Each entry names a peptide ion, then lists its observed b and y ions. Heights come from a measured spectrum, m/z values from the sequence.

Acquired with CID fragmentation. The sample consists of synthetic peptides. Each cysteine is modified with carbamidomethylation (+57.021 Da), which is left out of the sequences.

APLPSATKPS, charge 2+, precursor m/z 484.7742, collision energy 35
    169.10 | 93 b2
    203.10 | 62 y2
    252.14 | 1 y5^2
    282.18 | 218 b3
    295.66 | 4 y6^2
    331.20 | 23 y3
    344.19 | 217 y7^2
    379.23 | 14 b4
    383.73 | 1 b8^2
    400.73 | 320 y8^2
    432.25 | 42 y4
    432.25 | 42 b9^2
    449.26 | 94 y9^2
    466.27 | 13 b5
    503.28 | 20 y5
    537.30 | 15 b6
    590.31 | 61 y6
    638.35 | 18 b7
    687.37 | 1000 y7
    766.45 | 110 b8
    800.45 | 103 y8
    863.50 | 1 b9
    897.50 | 3 y9

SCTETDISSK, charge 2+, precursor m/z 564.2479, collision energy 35
    234.14 | 24 y2
    248.07 | 305 b2
    275.15 | 1 y5^2
    321.18 | 155 y3
    325.67 | 1 y6^2
    349.12 | 58 b3
    390.19 | 1 y7^2
    434.26 | 90 y4
    440.72 | 15 y8^2
    478.16 | 54 b4
    520.73 | 80 y9^2
    549.29 | 74 y5
    579.21 | 14 b5
    650.34 | 203 y6
    694.23 | 53 b6
    779.38 | 219 y7
    807.32 | 101 b7
    880.43 | 1000 y8
    894.35 | 29 b8
    981.38 | 13 b9
    1040.46 | 1 y9

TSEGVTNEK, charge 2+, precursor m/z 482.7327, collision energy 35
    147.11 | 31 y1
    189.09 | 287 b2
    246.13 | 20 y4^2
    276.16 | 76 y2
    295.66 | 10 y5^2
    318.13 | 78 b3
    324.17 | 18 y6^2
    375.15 | 89 b4
    388.69 | 159 y7^2
    390.20 | 249 y3
    432.21 | 128 y8^2
    474.22 | 942 b5
    491.25 | 530 y4
    575.27 | 59 b6
    590.31 | 129 y5
    647.34 | 723 y6
    689.31 | 45 b7
    776.38 | 1000 y7
    818.35 | 54 b8
    863.41 | 63 y8

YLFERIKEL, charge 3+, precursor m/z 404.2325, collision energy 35
    132.10 | 6 y1
    195.12 | 2 y3^2
    261.14 | 17 y2
    277.15 | 299 b2
    329.72 | 38 y5^2
    355.19 | 5 b5^2
    389.24 | 207 y3
    394.24 | 83 y6^2
    411.73 | 25 b6^2
    424.22 | 6 b3
    467.77 | 733 y7^2
    475.78 | 5 b7^2
    502.32 | 14 y4
    524.31 | 1000 y8^2
    540.30 | 25 b8^2
    553.27 | 2 b4
    658.42 | 10 y5
    709.37 | 1 b5
    787.47 | 20 y6
    822.45 | 4 b6
    934.54 | 1 y7
    950.55 | 1 b7

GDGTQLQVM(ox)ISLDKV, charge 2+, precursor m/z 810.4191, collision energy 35
    246.18 | 81 y2
    331.12 | 48 b4
    361.21 | 242 y3
    411.23 | 14 y7^2
    459.18 | 659 b5
    474.29 | 246 y4
    561.32 | 952 y5
    572.27 | 716 b6
    581.33 | 39 y10^2
    645.36 | 75 y11^2
    674.41 | 384 y6
    695.88 | 163 y12^2
    700.33 | 205 b7
    724.39 | 84 y13^2
    751.88 | 670 b14^2
    799.39 | 221 b8
    821.44 | 502 y7
    920.51 | 903 y8
    946.43 | 159 b9
    1048.57 | 1000 y9
    1059.51 | 518 b10
    1146.55 | 234 b11
    1161.65 | 736 y10
    1259.63 | 224 b12
    1289.71 | 197 y11
    1374.66 | 398 b13
    1390.76 | 6 y12
    1447.78 | 5 y13